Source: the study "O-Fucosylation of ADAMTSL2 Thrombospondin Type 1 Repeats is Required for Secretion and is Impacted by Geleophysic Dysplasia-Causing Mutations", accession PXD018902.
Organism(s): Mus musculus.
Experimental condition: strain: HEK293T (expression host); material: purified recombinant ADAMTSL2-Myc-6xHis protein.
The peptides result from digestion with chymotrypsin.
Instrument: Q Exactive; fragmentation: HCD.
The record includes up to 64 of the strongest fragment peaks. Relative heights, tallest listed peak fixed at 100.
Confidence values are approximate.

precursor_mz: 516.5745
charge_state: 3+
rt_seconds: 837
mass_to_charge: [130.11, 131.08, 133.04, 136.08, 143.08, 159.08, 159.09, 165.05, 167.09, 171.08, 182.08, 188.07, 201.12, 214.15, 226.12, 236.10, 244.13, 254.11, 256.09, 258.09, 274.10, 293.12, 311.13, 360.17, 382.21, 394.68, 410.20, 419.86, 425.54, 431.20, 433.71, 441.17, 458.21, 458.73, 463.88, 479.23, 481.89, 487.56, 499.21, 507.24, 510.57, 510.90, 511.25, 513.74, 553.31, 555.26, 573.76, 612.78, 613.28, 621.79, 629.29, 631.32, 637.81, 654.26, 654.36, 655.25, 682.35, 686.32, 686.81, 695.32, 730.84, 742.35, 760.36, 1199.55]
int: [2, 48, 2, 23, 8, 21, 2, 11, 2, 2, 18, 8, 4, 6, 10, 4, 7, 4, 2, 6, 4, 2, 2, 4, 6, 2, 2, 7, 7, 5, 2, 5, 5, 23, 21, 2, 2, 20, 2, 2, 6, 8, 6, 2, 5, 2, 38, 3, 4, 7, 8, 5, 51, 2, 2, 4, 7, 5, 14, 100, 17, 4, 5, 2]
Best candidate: SADKDDREISAH[+57.0215]F (confidence 0.75)
Neutral mass: 1546.702 Da
Assignments: 695.32 -> y(11)++, 637.81 -> y(10)++, 131.08 -> a(2)+, 573.76 -> y(9)++, 458.73 -> y(7)++, 463.88 -> y(11)+++, 159.08 -> b(2)+, 487.56 -> y(12)+++, 730.84 -> y(12)++, 686.81 -> y(11)-NH3++, 510.90 -> prec-NH3+++, 629.29 -> y(10)-NH3++, 244.13 -> internal DK, 425.54 -> y(10)+++, 510.57 -> prec-H2O+++, 686.32 -> y(11)-H2O++, 631.32 -> y(5)+, 760.36 -> y(6)+, 431.20 -> y(3)+, 360.17 -> y(2)+, 742.35 -> y(6)-H2O+, 201.12 -> internal IS, 274.10 -> b(3)+, 507.24 -> y(8)-H2O++, 394.68 -> b(7)++, 499.21 -> b(5)-H2O+, 256.09 -> b(3)-H2O+